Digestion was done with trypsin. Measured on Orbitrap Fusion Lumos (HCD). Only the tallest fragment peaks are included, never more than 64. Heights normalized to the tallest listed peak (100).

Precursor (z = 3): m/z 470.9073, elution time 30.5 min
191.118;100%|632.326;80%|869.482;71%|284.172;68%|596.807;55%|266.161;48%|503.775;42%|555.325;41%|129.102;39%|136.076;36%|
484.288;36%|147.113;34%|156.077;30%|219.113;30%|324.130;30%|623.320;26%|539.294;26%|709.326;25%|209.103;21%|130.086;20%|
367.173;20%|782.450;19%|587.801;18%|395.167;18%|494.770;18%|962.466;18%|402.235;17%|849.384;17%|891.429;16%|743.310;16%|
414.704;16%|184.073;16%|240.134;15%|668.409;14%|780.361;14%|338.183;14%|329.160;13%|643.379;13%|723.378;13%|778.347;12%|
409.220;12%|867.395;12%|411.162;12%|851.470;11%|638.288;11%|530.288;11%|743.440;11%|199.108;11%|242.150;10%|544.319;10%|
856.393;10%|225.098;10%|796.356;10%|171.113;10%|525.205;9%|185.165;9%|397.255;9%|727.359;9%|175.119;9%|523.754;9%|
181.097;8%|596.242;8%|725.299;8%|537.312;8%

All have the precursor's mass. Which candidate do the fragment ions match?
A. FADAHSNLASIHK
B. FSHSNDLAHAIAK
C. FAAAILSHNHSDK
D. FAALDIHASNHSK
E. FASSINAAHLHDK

Answer: A
The counts of b and y ions that match are 15 for A, 2 for B, 4 for C, 5 for D and 4 for E.

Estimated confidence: 99%
Annotated peaks: 129.102 is y1-18, 130.086 is y1-17, 147.113 is y1, 191.118 is a2, 209.103 is internal AH, 219.113 is b2, 225.098 is internal HS, 266.161 is y2-18, 284.172 is y2, 324.130 is internal DAH, 338.183 is internal SIH, 395.167 is internal ADAH, 397.255 is y3, 409.220 is internal ASIH, 411.162 is internal DAHS, 484.288 is y4, 494.770 is y9-18^2, 503.775 is y9^2, 530.288 is y10-18^2, 537.312 is y5-18, 539.294 is y10^2, 555.325 is y5, 587.801 is y11-18^2, 596.807 is y11^2, 623.320 is y12-18^2, 632.326 is y12^2, 668.409 is y6, 725.299 is b7-18, 743.310 is b7, 782.450 is y7, 851.470 is y8-18, 856.393 is b8, 869.482 is y8